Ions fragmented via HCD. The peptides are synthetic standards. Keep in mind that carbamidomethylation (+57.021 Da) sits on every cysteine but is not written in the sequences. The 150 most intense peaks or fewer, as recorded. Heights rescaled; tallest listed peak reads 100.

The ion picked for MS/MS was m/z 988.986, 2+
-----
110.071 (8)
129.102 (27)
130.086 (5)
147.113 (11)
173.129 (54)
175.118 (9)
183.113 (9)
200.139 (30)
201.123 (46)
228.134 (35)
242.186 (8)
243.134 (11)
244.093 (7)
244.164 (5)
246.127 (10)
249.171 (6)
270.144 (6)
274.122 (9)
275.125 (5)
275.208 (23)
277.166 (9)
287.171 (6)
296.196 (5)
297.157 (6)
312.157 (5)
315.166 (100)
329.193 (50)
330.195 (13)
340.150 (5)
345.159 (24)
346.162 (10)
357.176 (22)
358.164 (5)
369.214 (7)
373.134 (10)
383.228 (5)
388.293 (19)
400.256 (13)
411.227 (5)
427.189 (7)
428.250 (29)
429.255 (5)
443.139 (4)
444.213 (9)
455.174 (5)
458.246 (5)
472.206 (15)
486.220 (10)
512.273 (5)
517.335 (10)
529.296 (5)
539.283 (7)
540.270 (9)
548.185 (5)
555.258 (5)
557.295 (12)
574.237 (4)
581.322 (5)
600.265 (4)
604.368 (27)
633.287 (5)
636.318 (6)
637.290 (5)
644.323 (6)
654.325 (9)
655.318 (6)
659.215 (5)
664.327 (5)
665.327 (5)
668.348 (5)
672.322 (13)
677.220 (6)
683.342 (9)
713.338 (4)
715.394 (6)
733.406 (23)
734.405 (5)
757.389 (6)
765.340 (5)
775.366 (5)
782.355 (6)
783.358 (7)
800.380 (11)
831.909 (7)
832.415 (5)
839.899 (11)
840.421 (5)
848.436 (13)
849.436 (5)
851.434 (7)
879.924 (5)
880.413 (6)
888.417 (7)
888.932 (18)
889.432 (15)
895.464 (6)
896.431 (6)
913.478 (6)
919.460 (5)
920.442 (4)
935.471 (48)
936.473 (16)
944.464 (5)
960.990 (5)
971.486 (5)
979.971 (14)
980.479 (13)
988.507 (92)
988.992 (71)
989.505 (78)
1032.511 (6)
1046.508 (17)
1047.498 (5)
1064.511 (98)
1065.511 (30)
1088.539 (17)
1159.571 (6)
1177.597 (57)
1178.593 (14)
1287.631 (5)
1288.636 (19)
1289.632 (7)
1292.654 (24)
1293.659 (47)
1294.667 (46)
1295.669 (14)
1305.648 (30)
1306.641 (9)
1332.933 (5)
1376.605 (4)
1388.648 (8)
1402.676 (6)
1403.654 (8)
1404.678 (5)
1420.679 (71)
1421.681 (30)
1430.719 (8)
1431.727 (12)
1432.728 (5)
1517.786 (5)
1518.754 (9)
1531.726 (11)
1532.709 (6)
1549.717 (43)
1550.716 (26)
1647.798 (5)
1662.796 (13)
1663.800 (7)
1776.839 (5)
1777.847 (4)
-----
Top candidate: SLNLEDQIESDESELKK
Probability: 99%
Chemical formula: C82H137N21O35
Share of listed intensity explained: 65%
Cleavages seen: 15 of 16
Identified fragments: 147.11 (y1), 275.21 (y2), 388.29 (y3), 517.34 (y4), 604.37 (y5), 733.41 (y6), 848.44 (y7), 935.47 (y8), 1064.51 (y9), 1177.60 (y10), 1305.65 (y11), 1420.68 (y12), 1549.72 (y13), 775.37 (y13++), 1662.80 (y14), 831.91 (y14++), 1776.84 (y15), 888.93 (y15++), 201.12 (b2), 315.17 (b3), 428.25 (b4), 557.30 (b5), 672.32 (b6), 800.38 (b7), 129.10 (y1-H2O), 130.09 (y1-NH3), 715.39 (y6-H2O), 1046.51 (y9-H2O), 1047.50 (y9-NH3), 1159.57 (y10-H2O), 1287.63 (y11-H2O), 1288.64 (y11-NH3), 644.32 (y11-H2O++), 1402.68 (y12-H2O), 1403.65 (y12-NH3), 1531.73 (y13-H2O), 1532.71 (y13-NH3), 879.92 (y15-H2O++), 880.41 (y15-NH3++), 183.11 (b2-H2O), 297.16 (b3-H2O), 411.23 (b4-NH3), 539.28 (b5-H2O), 540.27 (b5-NH3), 783.36 (b7-NH3), 895.46 (b8-H2O), 896.43 (b8-NH3), 173.13 (a2), 287.17 (a3), 400.26 (a4), 529.30 (a5), 979.97 (precursor-H2O++), 988.99 (precursor++), 200.14 (internal-LN-CO), 228.13 (internal-LN), 242.19 (internal-LK), 243.13 (internal-LE), 244.09 (internal-DQ), 340.15 (internal-LED-H2O), 357.18 (internal-NLE), 358.16 (internal-LED), 373.13 (internal-EDQ), 472.21 (internal-NLED), 486.22 (internal-LEDQ), 429.26 (b4 iso1), 734.41 (y6 iso1), 832.42 (y14++ iso1), 849.44 (y7 iso1), 889.43 (y15++ iso1), 936.47 (y8 iso1), 980.48 (precursor-H2O++ iso1), 1065.51 (y9 iso1), 1178.59 (y10 iso1), 1289.63 (y11-NH3 iso1), 1306.64 (y11 iso1), 1421.68 (y12 iso1), 1550.72 (y13 iso1), 1663.80 (y14 iso1), 1777.85 (y15 iso1)